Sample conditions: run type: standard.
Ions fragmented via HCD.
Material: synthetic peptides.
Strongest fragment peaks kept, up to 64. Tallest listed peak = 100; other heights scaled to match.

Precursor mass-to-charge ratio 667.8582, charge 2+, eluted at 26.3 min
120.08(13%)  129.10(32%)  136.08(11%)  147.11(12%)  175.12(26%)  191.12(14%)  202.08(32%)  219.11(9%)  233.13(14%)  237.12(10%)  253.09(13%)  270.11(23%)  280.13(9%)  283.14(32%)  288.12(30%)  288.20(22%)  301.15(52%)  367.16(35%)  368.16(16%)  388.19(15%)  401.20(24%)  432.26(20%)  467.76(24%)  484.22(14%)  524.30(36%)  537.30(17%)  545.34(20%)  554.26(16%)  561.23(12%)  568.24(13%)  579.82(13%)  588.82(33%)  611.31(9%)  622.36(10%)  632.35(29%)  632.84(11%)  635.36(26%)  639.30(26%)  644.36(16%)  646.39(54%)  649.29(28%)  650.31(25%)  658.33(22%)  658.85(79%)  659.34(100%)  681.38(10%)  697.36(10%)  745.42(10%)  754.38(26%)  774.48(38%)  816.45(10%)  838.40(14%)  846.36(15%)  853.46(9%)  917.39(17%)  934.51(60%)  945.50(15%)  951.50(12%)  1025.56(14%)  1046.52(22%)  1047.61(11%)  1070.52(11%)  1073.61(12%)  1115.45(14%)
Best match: ASELC(+57.02)KTISVAR
Match confidence: 99%
Mods: carbamidomethylation on C5
Matched intensity: 42%
Assignments: y1 175.12; y4 432.26; y5 545.34; y6 646.39; y7 774.48; y8 934.51; y8²⁺ 467.76; y9 1047.61; y9²⁺ 524.30; y10²⁺ 588.82; b3 288.12; b4 401.20; b5 561.23; y10-H2O²⁺ 579.82; b3-H2O 270.11; precursor-H2O²⁺ 658.85; precursor-NH3²⁺ 659.34